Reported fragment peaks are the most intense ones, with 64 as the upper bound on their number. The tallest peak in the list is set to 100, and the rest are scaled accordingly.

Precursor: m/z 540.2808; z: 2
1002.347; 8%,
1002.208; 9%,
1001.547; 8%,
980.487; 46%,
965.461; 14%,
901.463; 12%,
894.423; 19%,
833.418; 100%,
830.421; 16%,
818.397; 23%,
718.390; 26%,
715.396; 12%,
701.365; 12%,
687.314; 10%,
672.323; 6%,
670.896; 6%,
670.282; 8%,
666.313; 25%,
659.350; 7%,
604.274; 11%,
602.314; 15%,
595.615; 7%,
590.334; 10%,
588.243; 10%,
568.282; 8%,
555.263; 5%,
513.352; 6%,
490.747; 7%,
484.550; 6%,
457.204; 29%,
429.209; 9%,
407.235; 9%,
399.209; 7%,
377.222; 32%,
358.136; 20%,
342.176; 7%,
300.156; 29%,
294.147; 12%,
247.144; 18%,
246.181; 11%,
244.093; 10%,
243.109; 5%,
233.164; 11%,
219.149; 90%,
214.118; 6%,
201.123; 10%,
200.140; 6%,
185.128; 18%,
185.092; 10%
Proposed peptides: {"VFDQNVMVK": 0.99}
Modifications: none
Mass error: -1.0 ppm
Bond coverage: 7 of 8
Protein: Rubredoxin:oxygen oxidoreductase, putative (CT2285, Q8KA83)
Position in protein: 367-375
Protein's organism: Chlorobaculum tepidum
Measured neutral mass: 1078.547 Da
Stretches of unproven order: V8-K9
Peak labels: 246.181 y2, 377.222 y3, 590.334 y5, 718.390 y6, 833.418 y7, 980.487 y8, 490.747 y8(2+), 247.144 b2, 604.274 b5, 701.365 y6-17, 219.149 a2, 214.118 int(NV), 243.109 int(QN), 244.093 int(DQ), 342.176 int(QNV), 358.136 int(DQN), 457.204 int(DQNV)

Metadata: Organism of origin: Chlorobaculum tepidum TLS. Peptides were produced with trypsin as the protease. Acquired with HCD fragmentation.